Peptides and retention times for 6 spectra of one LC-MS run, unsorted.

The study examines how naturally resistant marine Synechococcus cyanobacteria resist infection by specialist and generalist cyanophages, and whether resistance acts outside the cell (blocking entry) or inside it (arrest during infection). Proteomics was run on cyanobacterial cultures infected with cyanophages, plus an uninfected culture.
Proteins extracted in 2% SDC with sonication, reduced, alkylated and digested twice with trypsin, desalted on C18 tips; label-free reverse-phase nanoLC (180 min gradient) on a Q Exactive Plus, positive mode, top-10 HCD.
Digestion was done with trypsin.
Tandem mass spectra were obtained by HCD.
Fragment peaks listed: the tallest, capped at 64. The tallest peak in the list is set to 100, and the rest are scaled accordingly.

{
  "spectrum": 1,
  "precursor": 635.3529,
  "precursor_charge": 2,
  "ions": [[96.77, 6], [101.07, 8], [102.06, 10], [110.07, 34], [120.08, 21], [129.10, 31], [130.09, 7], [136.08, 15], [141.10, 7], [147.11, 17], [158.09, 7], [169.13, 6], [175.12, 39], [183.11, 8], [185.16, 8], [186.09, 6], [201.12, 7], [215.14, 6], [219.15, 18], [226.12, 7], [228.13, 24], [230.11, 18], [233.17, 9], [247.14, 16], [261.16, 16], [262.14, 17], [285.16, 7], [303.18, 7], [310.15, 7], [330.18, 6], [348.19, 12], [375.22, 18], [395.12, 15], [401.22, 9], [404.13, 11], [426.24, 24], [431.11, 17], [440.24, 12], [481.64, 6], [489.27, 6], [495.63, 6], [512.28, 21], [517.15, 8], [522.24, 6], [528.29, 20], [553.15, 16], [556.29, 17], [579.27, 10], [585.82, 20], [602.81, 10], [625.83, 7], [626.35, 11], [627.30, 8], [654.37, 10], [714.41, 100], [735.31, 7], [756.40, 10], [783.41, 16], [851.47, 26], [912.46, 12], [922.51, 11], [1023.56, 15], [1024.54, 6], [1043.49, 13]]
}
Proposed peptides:
1. VFTAHPTEIVR - 0.99
Ions assigned:
y6 714.41
y1 175.12
imm H 110.07
y7 851.47
y7++ 426.24
imm F 120.08
y9++ 512.28
y10++ 585.82
a5 528.29
a2 219.15
b5 556.29
b2 247.14
y9 1023.56
b3 348.19
y8 922.51
prec-H2O++ 626.35
imm E 102.06
b4-H2O 401.22
int(TAH) 310.15
y1-NH3 158.09
b3-H2O 330.18
Eluted at 88.9 min

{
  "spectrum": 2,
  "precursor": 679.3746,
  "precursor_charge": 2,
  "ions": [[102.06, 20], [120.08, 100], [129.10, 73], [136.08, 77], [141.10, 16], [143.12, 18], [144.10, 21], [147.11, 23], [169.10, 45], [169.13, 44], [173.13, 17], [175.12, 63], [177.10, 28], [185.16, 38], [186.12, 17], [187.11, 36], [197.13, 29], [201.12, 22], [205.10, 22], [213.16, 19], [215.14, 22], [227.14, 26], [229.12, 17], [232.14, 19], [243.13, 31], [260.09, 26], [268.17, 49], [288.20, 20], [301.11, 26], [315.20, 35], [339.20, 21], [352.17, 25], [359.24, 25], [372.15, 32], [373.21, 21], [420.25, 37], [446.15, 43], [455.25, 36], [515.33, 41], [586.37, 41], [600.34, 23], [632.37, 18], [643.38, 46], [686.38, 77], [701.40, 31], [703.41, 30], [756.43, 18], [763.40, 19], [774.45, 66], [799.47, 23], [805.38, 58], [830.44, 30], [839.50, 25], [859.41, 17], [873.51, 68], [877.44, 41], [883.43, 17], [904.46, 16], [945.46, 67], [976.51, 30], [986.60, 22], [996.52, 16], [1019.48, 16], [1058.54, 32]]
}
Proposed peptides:
1. ADNALVAAAVLSSR - 0.99
Ions assigned:
y7-NH3 686.38
y9 873.51
y8 774.45
y1 175.12
b4 372.15
y7 703.41
b3 301.11
y10 986.60
y6 632.37
Eluted at 154.1 min

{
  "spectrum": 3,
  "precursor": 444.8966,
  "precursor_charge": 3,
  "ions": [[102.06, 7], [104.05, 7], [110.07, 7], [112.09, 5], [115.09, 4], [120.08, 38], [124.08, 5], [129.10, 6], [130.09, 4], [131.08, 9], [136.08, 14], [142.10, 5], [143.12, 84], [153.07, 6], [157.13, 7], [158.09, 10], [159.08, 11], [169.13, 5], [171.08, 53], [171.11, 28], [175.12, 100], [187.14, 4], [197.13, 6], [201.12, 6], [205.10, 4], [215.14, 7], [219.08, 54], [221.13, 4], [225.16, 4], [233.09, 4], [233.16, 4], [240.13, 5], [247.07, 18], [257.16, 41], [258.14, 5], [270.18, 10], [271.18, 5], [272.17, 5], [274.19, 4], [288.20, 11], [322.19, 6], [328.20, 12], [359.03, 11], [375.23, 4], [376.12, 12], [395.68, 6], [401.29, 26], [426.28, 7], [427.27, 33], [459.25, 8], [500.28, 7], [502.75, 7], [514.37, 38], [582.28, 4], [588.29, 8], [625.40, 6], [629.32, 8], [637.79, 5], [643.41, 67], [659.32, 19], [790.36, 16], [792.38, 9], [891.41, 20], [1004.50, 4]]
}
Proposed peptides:
1. GLSALTMAEHFR - 0.99
Ions assigned:
y1 175.12
a2 143.12
imm F 120.08
b2 171.11
y7 891.41
y5 659.32
y6 790.36
int(SA) 159.08
y1-NH3 158.09
int(SA-CO) 131.08
y4 588.29
y11-H2O++ 629.32
y3 459.25
int(LT) 215.14
imm H 110.07
imm E 102.06
y8++ 502.75
imm M 104.05
y6++ 395.68
y2 322.19
int(LS) 201.12
int(LT-H2O) 197.13
imm R-NH3 112.09
b3-H2O 240.13
b3 258.14
int(TM) 233.09
int(LT-CO) 187.14
int(TM-CO) 205.10
y8 1004.50
Eluted at 150.5 min

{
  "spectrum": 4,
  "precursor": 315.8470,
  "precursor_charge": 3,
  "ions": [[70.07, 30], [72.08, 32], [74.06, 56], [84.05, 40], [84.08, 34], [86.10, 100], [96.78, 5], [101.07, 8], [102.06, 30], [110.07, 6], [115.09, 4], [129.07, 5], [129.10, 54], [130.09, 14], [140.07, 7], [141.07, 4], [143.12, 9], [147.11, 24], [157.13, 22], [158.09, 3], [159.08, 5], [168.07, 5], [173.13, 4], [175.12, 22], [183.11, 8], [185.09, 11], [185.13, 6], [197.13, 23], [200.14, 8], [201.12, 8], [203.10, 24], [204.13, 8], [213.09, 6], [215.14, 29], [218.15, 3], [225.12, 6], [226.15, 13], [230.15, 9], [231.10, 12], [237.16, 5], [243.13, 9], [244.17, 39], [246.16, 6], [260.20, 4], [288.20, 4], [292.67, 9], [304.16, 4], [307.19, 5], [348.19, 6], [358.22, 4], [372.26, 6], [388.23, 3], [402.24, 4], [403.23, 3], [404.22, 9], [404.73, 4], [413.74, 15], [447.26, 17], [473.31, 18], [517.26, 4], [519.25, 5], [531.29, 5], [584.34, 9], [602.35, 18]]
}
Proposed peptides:
1. TELETKPK - 0.99
Ions assigned:
imm L/I 86.10
y1++ 74.06
y1-H2O 129.10
imm E-H2O 84.05
y2 244.17
imm K-NH3 84.08
imm E 102.06
imm P 70.07
int(EL-CO) 215.14
a2 203.10
y1 147.11
y4 473.31
y5 602.35
y7-H2O++ 413.74
y1-NH3 130.09
y2-H2O 226.15
b2 231.10
int(EL) 243.13
y5-H2O 584.34
int(TK) 230.15
y5-H2O++ 292.67
y3 372.26
int(EL-H2O) 225.12
b2-H2O 213.09
y4++ 237.16
y6++ 358.22
Eluted at 43.2 min

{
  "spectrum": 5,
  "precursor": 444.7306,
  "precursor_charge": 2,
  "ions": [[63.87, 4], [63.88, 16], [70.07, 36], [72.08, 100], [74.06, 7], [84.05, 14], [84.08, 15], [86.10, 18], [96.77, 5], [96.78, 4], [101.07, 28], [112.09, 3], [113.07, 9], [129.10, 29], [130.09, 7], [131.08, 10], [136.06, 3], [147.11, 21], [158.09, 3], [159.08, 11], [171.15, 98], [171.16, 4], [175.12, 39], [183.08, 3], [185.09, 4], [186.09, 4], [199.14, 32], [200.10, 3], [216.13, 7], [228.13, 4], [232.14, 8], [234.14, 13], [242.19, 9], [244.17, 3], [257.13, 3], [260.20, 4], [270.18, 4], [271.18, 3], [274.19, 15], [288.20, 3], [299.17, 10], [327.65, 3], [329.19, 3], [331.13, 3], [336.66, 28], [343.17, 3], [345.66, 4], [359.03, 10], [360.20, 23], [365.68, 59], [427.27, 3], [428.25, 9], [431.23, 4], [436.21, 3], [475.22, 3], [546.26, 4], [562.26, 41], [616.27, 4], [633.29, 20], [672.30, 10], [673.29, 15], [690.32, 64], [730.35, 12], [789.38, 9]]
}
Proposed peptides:
1. VVQSDQGR - 0.99
Ions assigned:
imm V 72.08
a2 171.15
y6 690.32
y5 562.26
y1 175.12
b2 199.14
imm Q 101.07
y6-H2O++ 336.66
y3 360.20
y6-NH3 673.29
imm Q-NH3 84.05
y6-H2O 672.30
y7 789.38
y2 232.14
int(QG) 186.09
y6++ 345.66
int(VQ) 228.13
y3-NH3 343.17
prec-NH3++ 436.21
y1-NH3 158.09
y4 475.22
int(QSD) 331.13
imm R-NH3 112.09
Eluted at 40.4 min

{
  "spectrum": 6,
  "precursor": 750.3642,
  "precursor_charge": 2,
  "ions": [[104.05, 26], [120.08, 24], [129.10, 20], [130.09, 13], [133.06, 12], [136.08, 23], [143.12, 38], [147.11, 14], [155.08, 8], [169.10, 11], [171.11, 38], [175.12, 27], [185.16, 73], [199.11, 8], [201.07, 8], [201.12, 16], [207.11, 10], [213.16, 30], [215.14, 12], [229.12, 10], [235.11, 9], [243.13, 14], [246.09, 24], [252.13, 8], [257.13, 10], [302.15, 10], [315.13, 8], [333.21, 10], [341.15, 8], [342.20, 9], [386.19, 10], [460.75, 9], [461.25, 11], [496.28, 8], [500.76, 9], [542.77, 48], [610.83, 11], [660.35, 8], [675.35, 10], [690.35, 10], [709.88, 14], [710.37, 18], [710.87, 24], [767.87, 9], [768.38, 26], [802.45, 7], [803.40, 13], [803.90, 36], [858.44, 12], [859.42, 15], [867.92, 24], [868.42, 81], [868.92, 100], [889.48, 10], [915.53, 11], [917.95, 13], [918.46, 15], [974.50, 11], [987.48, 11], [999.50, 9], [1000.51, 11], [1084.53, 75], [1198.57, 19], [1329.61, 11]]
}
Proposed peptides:
1. AVMNPENTFYSVK - 0.99
Ions assigned:
y9 1084.53
y9++ 542.77
b2 171.11
a2 143.12
imm M 104.05
imm F 120.08
imm Y 136.08
y1-H2O 129.10
y10 1198.57
y1 147.11
y1-NH3 130.09
y7 858.44
y8 987.48
y11 1329.61
y3 333.21
b3 302.15
int(NPE) 341.15
y4 496.28
Eluted at 134.5 min